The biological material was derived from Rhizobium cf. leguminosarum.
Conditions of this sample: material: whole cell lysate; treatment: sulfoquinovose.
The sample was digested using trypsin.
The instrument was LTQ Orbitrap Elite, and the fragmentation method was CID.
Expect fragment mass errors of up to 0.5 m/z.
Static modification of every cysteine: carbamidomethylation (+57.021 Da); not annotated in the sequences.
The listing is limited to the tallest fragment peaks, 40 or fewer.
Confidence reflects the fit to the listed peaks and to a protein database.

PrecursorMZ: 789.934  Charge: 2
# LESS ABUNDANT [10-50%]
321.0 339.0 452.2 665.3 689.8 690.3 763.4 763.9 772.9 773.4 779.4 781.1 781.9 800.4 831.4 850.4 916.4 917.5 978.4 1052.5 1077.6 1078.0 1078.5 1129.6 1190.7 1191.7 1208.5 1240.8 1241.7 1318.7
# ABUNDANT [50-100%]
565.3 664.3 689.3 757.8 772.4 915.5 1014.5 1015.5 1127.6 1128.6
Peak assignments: 800.4 -> y7; 915.5 -> y8; 1014.5 -> y9; 1127.6 -> y10; 1240.8 -> y11; 689.3 -> y12++; 339.0 -> b3; 452.2 -> b4; 565.3 -> b5; 664.3 -> b6; 779.4 -> b7; 850.4 -> b8; 1077.6 -> b10; 1190.7 -> b11; 1318.7 -> b12; 321.0 -> b3-H2O; 781.1 -> precursor-H2O++; 781.9 -> precursor-NH3++; 665.3 -> b6 13C; 916.4 -> y8 13C; 1015.5 -> y9 13C; 1128.6 -> y10 13C; 1191.7 -> b11 13C; 1241.7 -> y11 13C
Best hit: SNHLLVDANLLQNK (confidence 99%)
Mods: none; Chemical formula: C68H115N21O22; Calculated monoisotopic mass: 1577.8526 Da; Observed mass: 1577.853 Da; Order not fixed by the main ion series: S1-N2, N9-L10, N13-K14